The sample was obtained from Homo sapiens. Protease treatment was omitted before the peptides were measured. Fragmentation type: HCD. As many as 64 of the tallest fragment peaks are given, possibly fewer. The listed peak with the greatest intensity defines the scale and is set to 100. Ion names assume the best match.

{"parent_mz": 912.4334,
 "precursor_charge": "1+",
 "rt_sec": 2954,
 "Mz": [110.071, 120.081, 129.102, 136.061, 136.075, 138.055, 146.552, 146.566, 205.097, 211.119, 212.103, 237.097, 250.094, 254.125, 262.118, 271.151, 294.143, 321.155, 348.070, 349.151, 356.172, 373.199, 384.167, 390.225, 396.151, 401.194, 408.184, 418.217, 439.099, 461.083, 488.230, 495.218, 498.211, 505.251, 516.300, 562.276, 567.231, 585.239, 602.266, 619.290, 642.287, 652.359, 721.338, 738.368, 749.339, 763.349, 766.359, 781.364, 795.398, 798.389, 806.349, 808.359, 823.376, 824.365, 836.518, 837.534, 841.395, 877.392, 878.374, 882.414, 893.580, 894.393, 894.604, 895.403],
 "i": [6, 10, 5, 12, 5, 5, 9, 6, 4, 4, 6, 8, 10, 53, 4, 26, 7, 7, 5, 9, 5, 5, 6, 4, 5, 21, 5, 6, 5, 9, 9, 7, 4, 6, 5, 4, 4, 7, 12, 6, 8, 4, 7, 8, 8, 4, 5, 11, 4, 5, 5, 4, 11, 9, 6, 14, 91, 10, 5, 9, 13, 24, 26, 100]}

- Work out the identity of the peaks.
  y3 +FGA (294.143) | y5 +GG (408.184) | y6 +S (495.218) | y7 +F (642.287) | y8 +R (798.389) | b2 +NR (271.151) | b3 +F (418.217) | b4 +S (505.251) | b5 +G (562.276) | b6 +G (619.290) | b7 +F (766.359) | b8 +G (823.376) | y8-NH3 (781.364) | b4-NH3 (488.230) | b6-NH3 (602.266) | b7-NH3 (749.339) | b8-NH3 (806.349) | a3 (390.225) | a7 (738.368) | parent-NH3 (895.403) | int. GGF (262.118) | int. FSGG (349.151) | immonium F (120.081)

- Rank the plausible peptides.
  NRFSGGFGA
Assignment confidence: 99%
Runners-up: none close

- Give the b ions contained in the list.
  b2, b3, b4, b5, b6, b7 and b8.

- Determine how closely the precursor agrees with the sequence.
  Calculated m/z 912.4322 implies an error of +1.3 ppm.

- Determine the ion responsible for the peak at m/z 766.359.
  m/z: 766.359 | Ion: b7 | Description: the first 7 residues (NRFSGGF), charge 1+